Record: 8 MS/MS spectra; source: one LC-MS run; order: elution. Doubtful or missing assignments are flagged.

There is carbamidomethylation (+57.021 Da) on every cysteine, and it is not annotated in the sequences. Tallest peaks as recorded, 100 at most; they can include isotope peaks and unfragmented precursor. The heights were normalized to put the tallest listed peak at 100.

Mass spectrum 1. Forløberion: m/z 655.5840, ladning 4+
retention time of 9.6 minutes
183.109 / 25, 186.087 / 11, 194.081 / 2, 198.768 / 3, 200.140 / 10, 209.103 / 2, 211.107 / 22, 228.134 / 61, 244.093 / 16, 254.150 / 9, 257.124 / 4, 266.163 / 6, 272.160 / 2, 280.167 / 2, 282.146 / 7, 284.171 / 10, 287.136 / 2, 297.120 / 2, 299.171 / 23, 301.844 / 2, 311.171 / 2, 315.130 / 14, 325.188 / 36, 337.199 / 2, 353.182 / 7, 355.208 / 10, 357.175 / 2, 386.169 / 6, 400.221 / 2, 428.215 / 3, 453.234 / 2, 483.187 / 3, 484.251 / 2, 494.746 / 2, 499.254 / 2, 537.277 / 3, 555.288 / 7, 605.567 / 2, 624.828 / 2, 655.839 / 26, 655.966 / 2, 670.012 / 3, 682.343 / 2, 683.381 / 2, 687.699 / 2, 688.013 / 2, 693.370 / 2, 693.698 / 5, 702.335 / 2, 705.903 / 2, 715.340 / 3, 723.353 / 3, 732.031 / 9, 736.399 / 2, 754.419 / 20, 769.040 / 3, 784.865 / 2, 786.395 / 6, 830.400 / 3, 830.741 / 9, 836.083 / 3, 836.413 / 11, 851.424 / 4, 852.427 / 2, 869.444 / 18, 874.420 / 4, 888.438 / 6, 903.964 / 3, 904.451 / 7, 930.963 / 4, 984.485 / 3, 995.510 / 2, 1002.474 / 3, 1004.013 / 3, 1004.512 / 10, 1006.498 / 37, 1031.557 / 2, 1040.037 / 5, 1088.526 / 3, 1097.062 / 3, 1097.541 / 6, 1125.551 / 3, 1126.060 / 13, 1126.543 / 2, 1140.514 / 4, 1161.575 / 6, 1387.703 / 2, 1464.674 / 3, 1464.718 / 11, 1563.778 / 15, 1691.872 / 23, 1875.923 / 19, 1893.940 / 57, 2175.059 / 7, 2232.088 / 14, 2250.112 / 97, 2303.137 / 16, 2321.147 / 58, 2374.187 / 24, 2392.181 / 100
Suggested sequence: no reliable match

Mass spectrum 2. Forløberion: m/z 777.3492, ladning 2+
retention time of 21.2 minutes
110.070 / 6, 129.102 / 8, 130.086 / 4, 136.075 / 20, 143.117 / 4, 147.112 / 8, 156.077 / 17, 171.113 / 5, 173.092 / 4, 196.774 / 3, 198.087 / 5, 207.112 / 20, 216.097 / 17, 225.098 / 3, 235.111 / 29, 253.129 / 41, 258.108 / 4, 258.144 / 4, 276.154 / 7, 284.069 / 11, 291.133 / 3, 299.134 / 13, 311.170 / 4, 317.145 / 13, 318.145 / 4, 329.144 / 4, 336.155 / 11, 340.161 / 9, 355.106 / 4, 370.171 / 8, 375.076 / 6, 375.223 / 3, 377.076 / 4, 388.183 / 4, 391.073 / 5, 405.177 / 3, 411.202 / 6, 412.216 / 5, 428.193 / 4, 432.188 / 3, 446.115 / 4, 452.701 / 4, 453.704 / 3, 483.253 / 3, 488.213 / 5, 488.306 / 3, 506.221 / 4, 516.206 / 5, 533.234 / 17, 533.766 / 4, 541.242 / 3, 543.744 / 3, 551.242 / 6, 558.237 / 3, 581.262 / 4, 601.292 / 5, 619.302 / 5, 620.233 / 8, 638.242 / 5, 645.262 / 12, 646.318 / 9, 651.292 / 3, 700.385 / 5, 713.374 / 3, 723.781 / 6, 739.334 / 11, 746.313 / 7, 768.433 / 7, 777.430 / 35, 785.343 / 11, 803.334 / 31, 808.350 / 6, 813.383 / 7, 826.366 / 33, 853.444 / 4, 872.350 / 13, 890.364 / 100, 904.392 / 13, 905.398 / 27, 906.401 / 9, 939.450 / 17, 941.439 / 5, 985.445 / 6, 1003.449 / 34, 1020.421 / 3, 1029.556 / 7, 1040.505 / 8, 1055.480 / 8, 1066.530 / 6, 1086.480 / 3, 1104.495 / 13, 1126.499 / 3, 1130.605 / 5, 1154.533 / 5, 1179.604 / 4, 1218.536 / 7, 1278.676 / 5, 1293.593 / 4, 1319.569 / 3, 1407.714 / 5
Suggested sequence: not identified

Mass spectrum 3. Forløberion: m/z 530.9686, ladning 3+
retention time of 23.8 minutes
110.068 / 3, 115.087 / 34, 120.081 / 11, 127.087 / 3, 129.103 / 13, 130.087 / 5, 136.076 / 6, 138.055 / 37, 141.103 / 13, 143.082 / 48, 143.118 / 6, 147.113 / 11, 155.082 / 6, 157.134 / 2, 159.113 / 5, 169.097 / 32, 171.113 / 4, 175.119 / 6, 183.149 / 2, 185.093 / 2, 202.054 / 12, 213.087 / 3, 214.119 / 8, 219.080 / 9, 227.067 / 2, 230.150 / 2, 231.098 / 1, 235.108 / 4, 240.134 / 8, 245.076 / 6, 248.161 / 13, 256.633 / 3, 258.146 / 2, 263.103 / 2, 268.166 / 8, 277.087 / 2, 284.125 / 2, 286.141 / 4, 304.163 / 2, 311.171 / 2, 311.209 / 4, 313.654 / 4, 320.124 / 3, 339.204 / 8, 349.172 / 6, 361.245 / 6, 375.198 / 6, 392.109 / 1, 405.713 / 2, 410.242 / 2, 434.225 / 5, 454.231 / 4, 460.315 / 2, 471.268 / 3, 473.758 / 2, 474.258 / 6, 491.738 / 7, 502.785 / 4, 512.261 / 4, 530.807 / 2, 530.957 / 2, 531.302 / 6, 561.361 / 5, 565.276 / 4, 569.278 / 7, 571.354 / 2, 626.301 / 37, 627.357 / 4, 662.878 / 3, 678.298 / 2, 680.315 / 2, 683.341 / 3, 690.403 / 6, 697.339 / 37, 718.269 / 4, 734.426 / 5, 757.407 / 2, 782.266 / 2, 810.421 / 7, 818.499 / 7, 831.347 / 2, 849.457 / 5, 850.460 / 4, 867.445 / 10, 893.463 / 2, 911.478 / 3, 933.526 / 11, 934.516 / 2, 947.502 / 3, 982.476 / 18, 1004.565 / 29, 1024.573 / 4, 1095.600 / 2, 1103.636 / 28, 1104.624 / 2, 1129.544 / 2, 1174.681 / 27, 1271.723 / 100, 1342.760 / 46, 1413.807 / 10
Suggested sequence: no peptide assigned
Part of the spectrum fits: AM(ox)EDFNGLAGGHAER (3+), giving 175.119 (y1), 219.080 (b2), 304.163 (y2), 375.198 (y3), 512.261 (y4), 569.278 (y5), 626.301 (y6), 697.339 (y7), 810.421 (y8), 867.445 (y9)

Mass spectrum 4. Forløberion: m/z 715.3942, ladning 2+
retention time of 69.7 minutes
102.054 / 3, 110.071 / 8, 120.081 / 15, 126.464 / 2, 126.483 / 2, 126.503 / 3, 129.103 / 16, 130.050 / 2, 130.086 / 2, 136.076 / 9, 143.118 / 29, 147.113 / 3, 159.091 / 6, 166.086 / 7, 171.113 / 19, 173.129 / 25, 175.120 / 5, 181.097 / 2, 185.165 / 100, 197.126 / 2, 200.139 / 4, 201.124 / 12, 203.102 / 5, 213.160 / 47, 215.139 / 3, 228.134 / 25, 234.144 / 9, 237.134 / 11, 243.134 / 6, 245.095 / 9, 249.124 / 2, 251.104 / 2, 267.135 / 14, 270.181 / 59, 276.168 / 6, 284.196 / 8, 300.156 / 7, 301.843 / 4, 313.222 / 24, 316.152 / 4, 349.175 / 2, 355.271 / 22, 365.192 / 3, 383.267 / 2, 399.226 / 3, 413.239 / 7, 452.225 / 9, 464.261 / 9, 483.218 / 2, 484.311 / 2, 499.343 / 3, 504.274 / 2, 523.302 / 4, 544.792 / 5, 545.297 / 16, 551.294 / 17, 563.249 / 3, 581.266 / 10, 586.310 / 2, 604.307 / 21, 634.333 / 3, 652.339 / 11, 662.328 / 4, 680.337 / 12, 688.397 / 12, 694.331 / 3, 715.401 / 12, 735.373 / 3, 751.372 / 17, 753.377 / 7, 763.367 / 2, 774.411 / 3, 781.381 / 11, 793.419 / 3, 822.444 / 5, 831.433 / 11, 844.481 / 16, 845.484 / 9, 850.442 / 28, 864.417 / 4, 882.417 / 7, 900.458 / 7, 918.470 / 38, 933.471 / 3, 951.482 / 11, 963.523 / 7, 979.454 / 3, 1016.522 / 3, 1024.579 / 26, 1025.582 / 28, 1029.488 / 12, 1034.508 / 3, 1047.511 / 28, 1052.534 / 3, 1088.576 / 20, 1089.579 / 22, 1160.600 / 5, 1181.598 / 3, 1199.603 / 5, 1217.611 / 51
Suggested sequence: not identified

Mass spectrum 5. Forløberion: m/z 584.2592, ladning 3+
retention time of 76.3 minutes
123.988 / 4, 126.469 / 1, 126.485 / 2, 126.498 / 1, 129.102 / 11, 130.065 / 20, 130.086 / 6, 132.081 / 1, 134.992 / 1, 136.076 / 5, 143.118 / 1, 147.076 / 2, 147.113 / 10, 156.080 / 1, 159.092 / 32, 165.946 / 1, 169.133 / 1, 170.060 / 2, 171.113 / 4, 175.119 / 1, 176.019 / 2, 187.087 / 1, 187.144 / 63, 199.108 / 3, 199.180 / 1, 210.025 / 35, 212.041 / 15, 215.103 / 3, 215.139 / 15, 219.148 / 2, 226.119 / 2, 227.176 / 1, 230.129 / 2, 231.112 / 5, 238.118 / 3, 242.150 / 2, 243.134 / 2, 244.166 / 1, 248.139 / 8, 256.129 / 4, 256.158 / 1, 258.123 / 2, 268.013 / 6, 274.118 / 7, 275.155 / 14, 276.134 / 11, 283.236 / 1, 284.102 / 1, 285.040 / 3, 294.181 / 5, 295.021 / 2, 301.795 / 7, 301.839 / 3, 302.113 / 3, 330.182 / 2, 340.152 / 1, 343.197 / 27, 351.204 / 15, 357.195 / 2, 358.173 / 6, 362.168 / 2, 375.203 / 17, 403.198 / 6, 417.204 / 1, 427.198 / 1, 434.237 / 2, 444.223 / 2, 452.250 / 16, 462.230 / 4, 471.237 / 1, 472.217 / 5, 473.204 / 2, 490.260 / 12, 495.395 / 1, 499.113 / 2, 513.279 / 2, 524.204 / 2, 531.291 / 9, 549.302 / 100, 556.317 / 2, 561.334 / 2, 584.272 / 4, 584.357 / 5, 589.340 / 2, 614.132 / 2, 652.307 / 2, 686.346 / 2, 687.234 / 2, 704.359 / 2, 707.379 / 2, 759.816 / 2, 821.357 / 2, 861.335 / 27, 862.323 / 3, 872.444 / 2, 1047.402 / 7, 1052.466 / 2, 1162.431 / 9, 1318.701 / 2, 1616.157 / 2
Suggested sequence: not identified

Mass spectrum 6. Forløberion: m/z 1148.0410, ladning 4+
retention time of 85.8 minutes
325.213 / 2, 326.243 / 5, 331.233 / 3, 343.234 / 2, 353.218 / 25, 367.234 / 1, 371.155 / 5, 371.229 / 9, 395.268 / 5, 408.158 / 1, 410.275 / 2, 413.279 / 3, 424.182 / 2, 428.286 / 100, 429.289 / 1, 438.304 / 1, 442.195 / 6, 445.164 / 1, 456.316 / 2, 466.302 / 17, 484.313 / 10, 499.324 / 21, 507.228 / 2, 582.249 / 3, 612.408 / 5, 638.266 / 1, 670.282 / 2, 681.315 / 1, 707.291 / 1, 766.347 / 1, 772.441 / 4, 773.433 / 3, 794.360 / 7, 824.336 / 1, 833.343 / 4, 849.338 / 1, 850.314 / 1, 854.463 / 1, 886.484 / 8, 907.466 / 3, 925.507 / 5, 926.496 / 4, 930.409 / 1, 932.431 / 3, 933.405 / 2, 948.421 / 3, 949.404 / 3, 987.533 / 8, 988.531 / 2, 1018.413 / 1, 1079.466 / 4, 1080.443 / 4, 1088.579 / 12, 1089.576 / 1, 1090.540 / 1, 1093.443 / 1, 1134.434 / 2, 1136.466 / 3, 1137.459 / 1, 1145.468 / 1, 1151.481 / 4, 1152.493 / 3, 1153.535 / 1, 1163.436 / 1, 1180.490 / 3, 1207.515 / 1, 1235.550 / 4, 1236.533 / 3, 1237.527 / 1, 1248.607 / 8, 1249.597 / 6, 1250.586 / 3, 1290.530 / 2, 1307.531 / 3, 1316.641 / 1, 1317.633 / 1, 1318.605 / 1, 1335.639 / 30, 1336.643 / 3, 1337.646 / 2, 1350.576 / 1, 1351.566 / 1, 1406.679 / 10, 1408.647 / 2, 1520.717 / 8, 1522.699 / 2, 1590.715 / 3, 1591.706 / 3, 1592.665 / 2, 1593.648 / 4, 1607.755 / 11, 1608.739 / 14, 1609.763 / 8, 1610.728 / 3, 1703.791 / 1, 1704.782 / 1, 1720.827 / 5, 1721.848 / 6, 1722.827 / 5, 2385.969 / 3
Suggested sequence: no confident match

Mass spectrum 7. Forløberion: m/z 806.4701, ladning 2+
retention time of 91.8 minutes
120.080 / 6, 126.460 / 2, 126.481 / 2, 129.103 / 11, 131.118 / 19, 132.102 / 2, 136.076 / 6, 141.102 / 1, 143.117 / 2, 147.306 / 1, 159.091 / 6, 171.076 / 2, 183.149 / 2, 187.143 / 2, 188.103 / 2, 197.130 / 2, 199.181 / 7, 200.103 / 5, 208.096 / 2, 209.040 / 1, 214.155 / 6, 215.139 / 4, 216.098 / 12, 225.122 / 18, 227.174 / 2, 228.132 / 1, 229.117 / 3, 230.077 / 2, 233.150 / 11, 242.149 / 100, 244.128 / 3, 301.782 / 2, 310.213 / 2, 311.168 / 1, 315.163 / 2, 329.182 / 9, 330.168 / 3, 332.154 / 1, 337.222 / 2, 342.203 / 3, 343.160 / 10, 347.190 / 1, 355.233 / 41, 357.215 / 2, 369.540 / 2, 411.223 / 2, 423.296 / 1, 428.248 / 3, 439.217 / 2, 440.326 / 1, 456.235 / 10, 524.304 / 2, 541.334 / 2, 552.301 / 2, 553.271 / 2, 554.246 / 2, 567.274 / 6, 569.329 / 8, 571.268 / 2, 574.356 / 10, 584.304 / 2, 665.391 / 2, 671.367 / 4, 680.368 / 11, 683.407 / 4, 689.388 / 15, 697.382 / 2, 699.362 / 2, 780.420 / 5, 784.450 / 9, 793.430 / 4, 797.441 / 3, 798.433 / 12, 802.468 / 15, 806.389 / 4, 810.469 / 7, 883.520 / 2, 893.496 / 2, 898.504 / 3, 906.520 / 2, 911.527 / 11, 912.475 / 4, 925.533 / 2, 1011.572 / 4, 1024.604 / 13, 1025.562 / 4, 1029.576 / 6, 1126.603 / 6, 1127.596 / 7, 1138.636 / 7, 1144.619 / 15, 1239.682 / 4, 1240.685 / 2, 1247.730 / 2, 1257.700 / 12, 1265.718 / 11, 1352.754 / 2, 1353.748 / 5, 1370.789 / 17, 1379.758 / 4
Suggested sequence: none found

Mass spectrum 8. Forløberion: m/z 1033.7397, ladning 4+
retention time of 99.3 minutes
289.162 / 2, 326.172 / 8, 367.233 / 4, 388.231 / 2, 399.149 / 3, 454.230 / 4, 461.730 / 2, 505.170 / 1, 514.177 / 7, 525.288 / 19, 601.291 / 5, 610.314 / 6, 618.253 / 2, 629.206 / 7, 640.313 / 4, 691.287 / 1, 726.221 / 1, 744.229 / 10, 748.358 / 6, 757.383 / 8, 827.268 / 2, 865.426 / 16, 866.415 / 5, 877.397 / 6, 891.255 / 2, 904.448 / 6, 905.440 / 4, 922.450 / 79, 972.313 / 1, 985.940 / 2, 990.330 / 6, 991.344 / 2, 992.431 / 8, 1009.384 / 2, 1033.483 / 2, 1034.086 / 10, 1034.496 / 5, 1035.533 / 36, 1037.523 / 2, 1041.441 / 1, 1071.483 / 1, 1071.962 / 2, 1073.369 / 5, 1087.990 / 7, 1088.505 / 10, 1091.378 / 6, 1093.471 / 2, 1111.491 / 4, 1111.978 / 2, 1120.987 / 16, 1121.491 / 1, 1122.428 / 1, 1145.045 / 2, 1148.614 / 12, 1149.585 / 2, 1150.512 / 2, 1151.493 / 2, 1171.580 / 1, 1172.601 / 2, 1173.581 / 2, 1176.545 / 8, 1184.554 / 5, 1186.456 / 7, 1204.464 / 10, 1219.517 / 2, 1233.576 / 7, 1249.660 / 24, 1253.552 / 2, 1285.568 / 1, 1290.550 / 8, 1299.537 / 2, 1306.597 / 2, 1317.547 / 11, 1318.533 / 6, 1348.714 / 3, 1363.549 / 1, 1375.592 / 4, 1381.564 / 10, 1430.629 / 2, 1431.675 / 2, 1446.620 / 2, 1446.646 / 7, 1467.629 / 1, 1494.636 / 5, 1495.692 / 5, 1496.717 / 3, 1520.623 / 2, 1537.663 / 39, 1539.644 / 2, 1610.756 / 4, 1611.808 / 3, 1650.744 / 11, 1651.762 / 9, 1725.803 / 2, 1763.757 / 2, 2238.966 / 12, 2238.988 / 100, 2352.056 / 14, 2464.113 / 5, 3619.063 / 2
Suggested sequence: no peptide assigned

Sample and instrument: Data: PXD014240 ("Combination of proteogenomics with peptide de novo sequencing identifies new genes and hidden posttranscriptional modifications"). The sample comes from Sordaria macrospora. Recorded for this sample: strain: R19027 (wild type); genotype: wild type; genome: PRJNA391581; material: mycelium; time: 7 days; medium: BMM liquid medium; method: trypsin digestion, pH 8. Cleavage enzyme: trypsin.